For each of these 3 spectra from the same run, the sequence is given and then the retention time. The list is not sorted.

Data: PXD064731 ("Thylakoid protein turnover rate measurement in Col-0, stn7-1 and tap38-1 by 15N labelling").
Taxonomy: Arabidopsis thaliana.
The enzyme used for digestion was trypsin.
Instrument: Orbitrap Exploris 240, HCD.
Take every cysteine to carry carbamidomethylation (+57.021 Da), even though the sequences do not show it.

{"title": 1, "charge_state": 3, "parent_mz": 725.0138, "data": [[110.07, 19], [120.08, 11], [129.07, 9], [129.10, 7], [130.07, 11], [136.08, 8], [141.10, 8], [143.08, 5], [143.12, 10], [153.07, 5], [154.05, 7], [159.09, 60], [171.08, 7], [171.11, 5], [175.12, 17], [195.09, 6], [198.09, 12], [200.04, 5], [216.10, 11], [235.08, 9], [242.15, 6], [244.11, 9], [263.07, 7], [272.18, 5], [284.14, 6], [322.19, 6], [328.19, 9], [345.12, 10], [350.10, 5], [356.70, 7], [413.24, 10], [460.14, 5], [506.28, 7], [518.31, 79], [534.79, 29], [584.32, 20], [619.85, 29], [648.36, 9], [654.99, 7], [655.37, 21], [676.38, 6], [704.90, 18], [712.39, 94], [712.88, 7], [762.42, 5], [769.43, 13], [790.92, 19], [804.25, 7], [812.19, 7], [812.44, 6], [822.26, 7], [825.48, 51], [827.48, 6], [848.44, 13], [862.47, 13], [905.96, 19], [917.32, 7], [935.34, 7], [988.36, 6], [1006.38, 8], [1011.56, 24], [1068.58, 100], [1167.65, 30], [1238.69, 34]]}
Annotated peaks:
mz,ion
175.12,y1 +R
322.19,y2 +F
518.31,y4 +PV
655.37,y5 +H
328.19,y5++
712.39,y6 +G
356.70,y6++
825.48,y7 +L
413.24,y7++
1011.56,y8 +W
506.28,y8++
1068.58,y9 +G
534.79,y9++
1167.65,y10 +V
584.32,y10++
1238.69,y11 +A
619.85,y11++
676.38,y12++ +I
704.90,y13++ +G
762.42,y14++ +D
790.92,y15++ +G
848.44,y16++ +N[+0.9840]
905.96,y17++ +D
129.07,b2 +AG
216.10,b3 +S
822.26,b9
935.34,b10 +I
1006.38,b11 +A
198.09,b3-H2O
345.12,b4-H2O
804.25,b9-H2O
143.12,int. GI-CO
171.11,int. GI
195.09,int. GH
235.08,int. SM[+15.9949]
242.15,int. GIA
244.11,int. GW
263.07,int. M[+15.9949]D
350.10,int. SM[+15.9949]D
110.07,immonium H
120.08,immonium F
159.09,immonium W
Top candidate: AGSM[+15.9949]DN[+0.9840]GDGIAVGWLGHPVFR
Certainty: confident
RT: 58.9 min

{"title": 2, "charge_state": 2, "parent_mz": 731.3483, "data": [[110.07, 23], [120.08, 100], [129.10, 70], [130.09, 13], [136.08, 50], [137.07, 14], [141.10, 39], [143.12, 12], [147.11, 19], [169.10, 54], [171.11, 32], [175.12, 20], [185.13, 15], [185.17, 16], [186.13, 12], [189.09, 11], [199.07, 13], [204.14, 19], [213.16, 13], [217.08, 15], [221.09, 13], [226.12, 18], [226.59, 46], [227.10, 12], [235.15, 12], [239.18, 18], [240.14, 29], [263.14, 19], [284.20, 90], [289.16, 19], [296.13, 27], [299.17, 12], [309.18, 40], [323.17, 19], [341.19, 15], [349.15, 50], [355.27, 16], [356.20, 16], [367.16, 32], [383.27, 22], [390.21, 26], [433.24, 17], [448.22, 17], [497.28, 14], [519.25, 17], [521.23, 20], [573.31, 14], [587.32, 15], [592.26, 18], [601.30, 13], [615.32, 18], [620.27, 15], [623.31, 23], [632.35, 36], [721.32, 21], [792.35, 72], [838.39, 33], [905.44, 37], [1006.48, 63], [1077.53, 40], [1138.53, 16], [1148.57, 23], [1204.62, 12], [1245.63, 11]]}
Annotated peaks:
mz,ion
147.11,y1 +K
204.14,y2 +G
390.21,y3 +W
620.27,y5 +DD
721.32,y6 +T
792.35,y7 +A
905.44,y8 +I
1006.48,y9 +T
1077.53,y10 +A
1148.57,y11 +A
1245.63,y12 +P
623.31,y12++
217.08,b2 +ES
129.10,y1-H2O
130.09,y1-NH3
186.13,y2-H2O
199.07,b2-H2O
296.13,b3-H2O
367.16,b4-H2O
189.09,a2
240.14,int. PAA
Top candidate: ESPAATIATDDWGK
Certainty: confident
RT: 37.9 min

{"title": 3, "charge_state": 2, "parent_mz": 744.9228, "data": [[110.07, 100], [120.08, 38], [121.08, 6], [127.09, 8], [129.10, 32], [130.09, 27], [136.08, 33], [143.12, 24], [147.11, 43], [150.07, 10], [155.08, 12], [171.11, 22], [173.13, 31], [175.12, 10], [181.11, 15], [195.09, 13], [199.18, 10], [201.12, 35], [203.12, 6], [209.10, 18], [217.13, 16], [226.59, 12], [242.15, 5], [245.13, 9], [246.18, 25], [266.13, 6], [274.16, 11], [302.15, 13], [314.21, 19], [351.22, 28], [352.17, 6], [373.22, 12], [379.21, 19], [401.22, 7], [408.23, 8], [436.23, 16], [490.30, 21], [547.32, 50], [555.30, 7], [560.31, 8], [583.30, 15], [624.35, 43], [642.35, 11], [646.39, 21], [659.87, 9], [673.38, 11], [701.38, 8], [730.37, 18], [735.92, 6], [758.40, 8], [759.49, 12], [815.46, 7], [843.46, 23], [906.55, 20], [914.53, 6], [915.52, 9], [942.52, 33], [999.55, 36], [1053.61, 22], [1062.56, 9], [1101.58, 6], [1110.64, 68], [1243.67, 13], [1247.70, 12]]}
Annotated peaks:
mz,ion
147.11,y1 +K
246.18,y2 +V
490.30,y4 +PF
547.32,y5 +G
646.39,y6 +V
906.55,y8 +FL
1053.61,y9 +F
1110.64,y10 +G
1247.70,y11 +H
624.35,y11++
659.87,y12++ +A
171.11,b2 +GL
242.15,b3 +A
379.21,b4 +H
436.23,b5 +G
583.30,b6 +F
730.37,b7 +F
843.46,b8 +L
942.52,b9 +V
999.55,b10 +G
1243.67,b12 +PF
129.10,y1-H2O
130.09,y1-NH3
143.12,a2
351.22,a4
408.23,a5
555.30,a6
815.46,a8
914.53,a9
735.92,prec-H2O++
127.09,int. GP-CO
155.08,int. GP
181.11,int. AH-CO
195.09,int. HG
209.10,int. AH
217.13,int. PF-CO
245.13,int. PF
266.13,int. AHG
302.15,int. GPF
352.17,int. GFF
401.22,int. VGPF
110.07,immonium H
120.08,immonium F
Top candidate: GLAHGFFLVGPFVK
Certainty: confident
RT: 71.7 min